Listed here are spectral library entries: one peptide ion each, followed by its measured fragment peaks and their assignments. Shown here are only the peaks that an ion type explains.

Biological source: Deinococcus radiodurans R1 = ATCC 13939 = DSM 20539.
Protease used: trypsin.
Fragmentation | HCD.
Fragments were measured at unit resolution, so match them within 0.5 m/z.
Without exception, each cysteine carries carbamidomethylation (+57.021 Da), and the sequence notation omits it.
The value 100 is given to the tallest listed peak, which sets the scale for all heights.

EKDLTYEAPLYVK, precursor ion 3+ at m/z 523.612
BEGIN PEAKS
1) 136.2   100 imm. Y
2) 147.2   16 y1
3) 229.2   12 y2-NH3
4) 240.2   8 b2-H2O
5) 246.3   16 y2
6) 310.2   29 y5++
7) 409.3   30 y3
8) 440.4   9 b7++
9) 468.3   12 b4-H2O
10) 486.3   7 b4
11) 569.3   31 b5-H2O
12) 619.5   80 y5
13) 620.5   24 y5 isotope
14) 690.5   45 y6
15) 691.5   8 y6 isotope
16) 732.5   17 b6-H2O
17) 819.6   24 y7
18) 820.7   12 y7 isotope
19) 879.5   8 b7
20) 982.7   8 y8
END PEAKS
Confidence: 0.99

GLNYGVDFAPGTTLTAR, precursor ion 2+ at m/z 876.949
BEGIN PEAKS
1) 143.1   8 a2
2) 171.2   10 b2
3) 175.2   11 y1
4) 285.2   18 b3
5) 488.1   9 b5-NH3
6) 576.4   10 a6
7) 587.5   9 b6-NH3
8) 691.4   9 a7
9) 816.5   100 y8
10) 817.5   33 y8 isotope
11) 887.6   34 y9
12) 888.7   10 y9 isotope
13) 1034.7   32 y10
14) 1035.7   11 y10 isotope
15) 1149.8   66 y11
16) 1150.8   19 y11 isotope
17) 1248.9   15 y12
18) 1249.9   9 y12 isotope
19) 1306.0   32 y13
20) 1306.8   8 y13 isotope
END PEAKS
Confidence: 0.99

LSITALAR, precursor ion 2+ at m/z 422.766
BEGIN PEAKS
1) 158.2   5 y1-NH3
2) 173.2   50 a2
3) 175.2   25 y1
4) 183.1   6 b2-H2O
5) 201.2   27 b2
6) 229.2   8 y2-NH3
7) 296.3   8 b3-H2O
8) 342.3   5 y3-NH3
9) 359.4   12 y3
10) 430.4   40 y4
11) 531.4   100 y5
12) 532.4   9 y5 isotope
13) 644.5   60 y6
14) 713.6   7 y7-H2O
15) 731.6   62 y7
16) 732.6   5 y7 isotope
END PEAKS
Confidence: 0.99

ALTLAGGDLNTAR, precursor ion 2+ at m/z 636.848
BEGIN PEAKS
1) 157.2   19 a2 or y1-H2O
2) 175.2   10 y1
3) 185.1   17 b2
4) 268.3   29 b3-H2O
5) 286.2   79 b3
6) 381.2   9 b4-H2O
7) 399.3   11 b4
8) 574.5   13 y5
9) 746.4   21 y7
10) 803.5   68 y8
11) 804.5   11 y8 isotope
12) 874.6   100 y9
13) 875.7   17 y9 isotope
14) 987.6   13 y10
15) 1088.7   16 y11
END PEAKS
Confidence: 0.99